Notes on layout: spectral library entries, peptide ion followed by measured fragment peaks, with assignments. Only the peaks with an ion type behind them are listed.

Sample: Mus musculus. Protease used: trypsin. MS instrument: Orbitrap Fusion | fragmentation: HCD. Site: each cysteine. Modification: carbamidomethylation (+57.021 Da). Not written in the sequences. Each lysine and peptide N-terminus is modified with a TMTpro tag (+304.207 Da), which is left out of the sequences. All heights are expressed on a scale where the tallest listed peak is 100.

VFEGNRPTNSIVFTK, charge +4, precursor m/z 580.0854
102.055 4 = E immonium
120.081 53 = F immonium
221.129 5 = int FT-CO
249.124 4 = int FT
276.688 4 = y2++
305.215 9 = cleaved tag
341.218 7 = y3-H2O++
404.284 19 = b1
451.322 61 = y1
504.285 5 = b6++
534.359 3 = y2-H2O
551.356 9 = b2
552.370 52 = y2
603.336 5 = b8++
652.401 3 = a3
660.357 32 = b9++
680.398 5 = b3
681.426 9 = y3-H2O
694.868 29 = b10-H2O++
699.438 35 = y3
703.873 100 = b10++
751.409 4 = b11-H2O++
760.415 51 = b11++
780.494 5 = y4-H2O
798.507 12 = y4
809.949 25 = b12++
Estimated probability: 99%

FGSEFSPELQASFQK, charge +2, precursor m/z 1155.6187
305.215 57 = cleaved tag
424.290 31 = a1
451.322 100 = y1
452.285 80 = b1
579.383 27 = y2
725.381 59 = b4
726.448 35 = y3
813.483 58 = y4
872.444 42 = b5
884.518 34 = y5
941.475 29 = b6-H2O
959.482 95 = b6
1012.584 24 = y6
1298.675 32 = b9
1351.763 44 = y9
Estimated probability: 99%